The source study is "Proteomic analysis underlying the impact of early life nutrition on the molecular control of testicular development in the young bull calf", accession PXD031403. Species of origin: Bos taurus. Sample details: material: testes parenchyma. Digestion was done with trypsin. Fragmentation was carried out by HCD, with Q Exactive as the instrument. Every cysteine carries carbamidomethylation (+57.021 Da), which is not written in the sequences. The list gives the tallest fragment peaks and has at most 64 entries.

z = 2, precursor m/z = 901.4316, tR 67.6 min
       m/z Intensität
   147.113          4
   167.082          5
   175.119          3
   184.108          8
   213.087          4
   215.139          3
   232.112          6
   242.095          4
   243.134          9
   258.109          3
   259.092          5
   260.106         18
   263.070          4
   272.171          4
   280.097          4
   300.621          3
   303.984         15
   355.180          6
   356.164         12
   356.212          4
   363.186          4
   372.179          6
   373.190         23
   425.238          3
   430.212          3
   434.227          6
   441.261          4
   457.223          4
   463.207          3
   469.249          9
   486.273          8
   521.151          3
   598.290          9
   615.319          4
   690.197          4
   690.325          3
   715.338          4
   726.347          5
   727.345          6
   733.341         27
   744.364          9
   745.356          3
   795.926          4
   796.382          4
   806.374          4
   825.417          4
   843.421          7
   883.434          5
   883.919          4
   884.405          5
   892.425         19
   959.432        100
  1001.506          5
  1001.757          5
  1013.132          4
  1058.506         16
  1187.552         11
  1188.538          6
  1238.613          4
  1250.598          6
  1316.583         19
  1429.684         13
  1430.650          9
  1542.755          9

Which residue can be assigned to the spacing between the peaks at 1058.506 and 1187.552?
It works out to 129.046, which fits glutamate (E) (residue mass 129.043).

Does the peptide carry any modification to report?
None to report.

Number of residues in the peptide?
Residue count: 16.

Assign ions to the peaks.
y1 (147.113) | int LE-CO (215.139) | a2 (232.112) | b2-H2O (242.095) | int LE (243.134) | int EE (259.092) | b2 (260.106) | b3-H2O (355.180) | b3-NH3 (356.164) | y3 (363.186) | int LEE (372.179) | b3 (373.190) | y4 (434.227) | b4-NH3 (469.249) | b4 (486.273) | b5-NH3 (598.290) | b5 (615.319) | y13++ (715.338) | b6-H2O (726.347) | b6-NH3 (727.345) | y7 (733.341) | b6 (744.364) | b7-H2O (825.417) | b7 (843.421) | prec-H2O++ (892.425) | y9 (959.432) | y10 (1058.506) | y11 (1187.552) | y12 (1316.583) | y13 (1429.684) | y14 (1542.755)

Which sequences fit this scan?
QMLLEEVPEPSDASEK [confident, 99%]